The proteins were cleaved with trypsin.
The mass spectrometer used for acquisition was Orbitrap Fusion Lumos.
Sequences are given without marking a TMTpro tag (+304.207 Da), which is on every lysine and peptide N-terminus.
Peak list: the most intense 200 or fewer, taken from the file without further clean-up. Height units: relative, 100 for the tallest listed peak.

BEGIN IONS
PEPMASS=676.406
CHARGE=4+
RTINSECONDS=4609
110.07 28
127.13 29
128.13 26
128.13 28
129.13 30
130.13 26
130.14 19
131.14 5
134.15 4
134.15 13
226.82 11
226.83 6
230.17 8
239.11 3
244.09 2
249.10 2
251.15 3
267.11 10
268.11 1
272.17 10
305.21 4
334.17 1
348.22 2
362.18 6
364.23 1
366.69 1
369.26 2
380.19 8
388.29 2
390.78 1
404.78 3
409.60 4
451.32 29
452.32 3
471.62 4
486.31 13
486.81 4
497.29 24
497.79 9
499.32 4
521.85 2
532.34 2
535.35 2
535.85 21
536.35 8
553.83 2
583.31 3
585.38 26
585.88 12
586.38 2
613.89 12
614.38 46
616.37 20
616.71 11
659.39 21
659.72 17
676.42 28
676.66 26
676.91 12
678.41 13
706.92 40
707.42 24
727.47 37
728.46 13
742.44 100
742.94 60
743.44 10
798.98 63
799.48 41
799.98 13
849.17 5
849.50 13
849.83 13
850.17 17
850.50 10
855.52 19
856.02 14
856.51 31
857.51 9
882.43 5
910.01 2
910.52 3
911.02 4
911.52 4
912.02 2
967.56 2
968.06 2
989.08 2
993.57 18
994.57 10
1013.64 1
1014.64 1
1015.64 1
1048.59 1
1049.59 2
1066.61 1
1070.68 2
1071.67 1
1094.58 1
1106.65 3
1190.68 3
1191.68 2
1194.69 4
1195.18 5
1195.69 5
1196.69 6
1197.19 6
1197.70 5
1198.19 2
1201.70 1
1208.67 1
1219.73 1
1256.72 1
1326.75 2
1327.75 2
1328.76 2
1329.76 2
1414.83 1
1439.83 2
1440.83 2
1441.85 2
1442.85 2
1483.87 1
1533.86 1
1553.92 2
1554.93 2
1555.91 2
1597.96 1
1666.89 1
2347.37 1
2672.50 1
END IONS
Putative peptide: KAYVVGEGALIHELYK
Certainty: very strong
Monoisotopic mass: 2701.5989 Da | Intensity explained: 78% | Bond coverage: 15 of 15 | Stretches of unproven order: none
Ions assigned:
ion	m/z
y1	451.32
y2	614.38
y3	727.47
y3++	364.23
y4	856.51
y5	993.57
y5++	497.29
y6	1106.65
y6++	553.83
y7	1219.73
y11	1533.86
b1++	369.26
b2++	404.78
b3++	486.31
b4	1070.68
b4++	535.85
b5++	585.38
b6++	613.89
b7++	678.41
b8++	706.92
b9	1483.87
b9++	742.44
b10++	798.98
b11++	855.52
b12+++	616.37
b13+++	659.39
internal HE-CO	239.11
internal GEG	244.09
internal HE-H2O	249.10
internal IH	251.15
internal HE	267.11
internal AYV	334.17
internal IHE-H2O	362.18
internal IHE	380.19
imm H	110.07
intact tag	305.21
tag reporter	127.13
tag reporter	128.13
tag reporter	128.13
tag reporter	129.13
tag reporter	130.13
tag reporter	130.14
tag reporter	131.14
tag reporter	134.15
tag reporter	134.15
internal HE isotope	268.11
y1 isotope	452.32
b3++ isotope	486.81
y5++ isotope	497.79
b4++ isotope	536.35
b5++ isotope	585.88
b5++ 2nd isotope	586.38
b12+++ isotope	616.71
b13+++ isotope	659.72
b8++ isotope	707.42
b9++ isotope	742.94
b9++ 2nd isotope	743.44
b10++ isotope	799.48
b10++ 2nd isotope	799.98
b11++ isotope	856.02
y4 isotope	857.51
y5 isotope	994.57
b4 isotope	1071.67